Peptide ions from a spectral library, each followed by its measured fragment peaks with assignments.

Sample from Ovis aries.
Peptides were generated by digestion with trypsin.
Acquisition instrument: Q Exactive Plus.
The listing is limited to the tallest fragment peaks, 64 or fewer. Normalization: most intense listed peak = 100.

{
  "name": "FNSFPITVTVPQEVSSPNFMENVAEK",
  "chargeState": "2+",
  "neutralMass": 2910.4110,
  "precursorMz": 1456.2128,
  "peaks": {"204.087": 24.07,"211.144": [10.36, "internal PI"],"226.119": [5.59, "internal PQ"],"262.117": [13.75, "b2"],"284.160": 7.25,"294.181": [21.48, "internal PIT-H2O"],"312.192": [15.22, "internal PIT"],"331.140": [16.14, "b3-H2O"],"347.192": [5.71, "y3"],"349.151": [9.91, "b3"],"355.161": [7.54, "internal PQE"],"366.137": 4.41,"393.248": 10.10,"411.260": [6.31, "internal PITV"],"450.212": 6.04,"454.229": [8.57, "internal VPQE"],"472.251": 6.14,"476.285": 7.13,"478.206": [6.64, "b4-H2O"],"494.298": 24.52,"512.311": [6.96, "internal PITVT"],"513.244": 6.73,"531.257": 4.45,"532.253": 4.31,"560.298": [8.19, "y5"],"575.352": 5.30,"593.367": 9.21,"609.339": 4.90,"611.376": [4.49, "internal PITVTV"],"619.250": [4.89, "internal PNFME"],"661.306": 5.17,"689.346": [5.81, "y6"],"733.295": [5.66, "internal PNFMEN"],"741.402": 5.07,"820.382": [8.51, "y7"],"832.369": 7.47,"967.454": [7.99, "y8"],"986.456": 4.36,"1006.434": 5.03,"1032.452": 4.16,"1178.549": [33.87, "y10"],"1247.550": [4.19, "y11-H2O"],"1265.582": [15.97, "y11"],"1267.603": 4.39,"1352.608": [15.71, "y12"],"1360.575": 5.55,"1451.677": [9.07, "y13"],"1459.674": 12.07,"1460.642": 6.71,"1461.678": 4.54,"1580.745": [5.13, "y14"],"1581.698": 5.41,"1642.740": 5.36,"1659.745": 5.33,"1770.820": 6.66,"1787.808": [6.61, "y16-H2O"],"1788.818": [22.24, "y16-NH3"],"1805.837": [100.00, "y16"],"1904.876": [8.84, "y17"],"1988.961": [4.36, "y18-NH3"],"2005.968": [15.33, "y18"],"2105.002": [4.18, "y19"],"2206.038": [6.81, "y20"],"2208.087": 4.16}
}
Chance of being right: 99%